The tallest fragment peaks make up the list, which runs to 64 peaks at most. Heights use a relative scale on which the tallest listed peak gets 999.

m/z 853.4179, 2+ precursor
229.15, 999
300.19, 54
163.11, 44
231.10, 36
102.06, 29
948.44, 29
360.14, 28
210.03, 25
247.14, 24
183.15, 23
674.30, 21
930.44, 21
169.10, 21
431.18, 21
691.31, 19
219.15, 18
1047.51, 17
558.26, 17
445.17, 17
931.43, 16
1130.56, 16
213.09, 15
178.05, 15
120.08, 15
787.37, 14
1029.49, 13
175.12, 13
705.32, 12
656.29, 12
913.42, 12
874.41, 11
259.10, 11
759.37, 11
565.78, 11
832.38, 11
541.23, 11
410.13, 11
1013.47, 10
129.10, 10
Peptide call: VFSNGADLSGVTEEAPL (fairly confident, 90%)
Calculated mass: 1704.8206 Da
Precursor error: +0.4 ppm
Intensity explained: 79%
Backbone bonds with an ion: 7 of 16
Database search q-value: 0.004
Source protein: Alpha-1-antitrypsin (SERPINA1, P01009)
Position in protein: 335-351
Protein's organism: Homo sapiens
Measured neutral mass: 1704.821 Da
Cleavage: one end was not made by the enzyme
Stretches of unproven order: V1-F2, S3-A6, L8-G10, T12-E14, P16-L17
Identified fragments:
229.15, 999 <y(2)>
300.19, 54 <y(3)>
163.11, 44 <n/a>
231.10, 36 <internal TE>
102.06, 29 <immonium E>
948.44, 29 <b(10)>
360.14, 28 <internal TEE>
210.03, 25 <n/a>
247.14, 24 <b(2)>
183.15, 23 <n/a>
674.30, 21 <n/a>
930.44, 21 <n/a>
169.10, 21 <internal AP>
431.18, 21 <internal TEEA>
691.31, 19 <b(7)>
219.15, 18 <a(2)>
1047.51, 17 <b(11)>
558.26, 17 <n/a>
445.17, 17 <n/a>
931.43, 16 <n/a>
1130.56, 16 <y(11)>
213.09, 15 <internal TE-H2O>
178.05, 15 <n/a>
120.08, 15 <immonium F>
787.37, 14 <n/a>
1029.49, 13 <n/a>
175.12, 13 <n/a>
705.32, 12 <n/a>
656.29, 12 <n/a>
913.42, 12 <n/a>
874.41, 11 <n/a>
259.10, 11 <internal EE>
759.37, 11 <n/a>
565.78, 11 <n/a>
832.38, 11 <n/a>
541.23, 11 <n/a>
410.13, 11 <n/a>
1013.47, 10 <n/a>
129.10, 10 <n/a>

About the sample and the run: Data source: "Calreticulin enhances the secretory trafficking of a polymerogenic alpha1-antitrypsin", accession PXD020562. Sampled organism(s): Homo sapiens. Sample conditions: strain: Huh7.5; material: hepatoma cells; treatment: transfected with eYFP-ATZ; extract: GFP-Trap pull-down of eYFP-ATZ. Proteolytic enzyme: trypsin. Acquired with HCD fragmentation.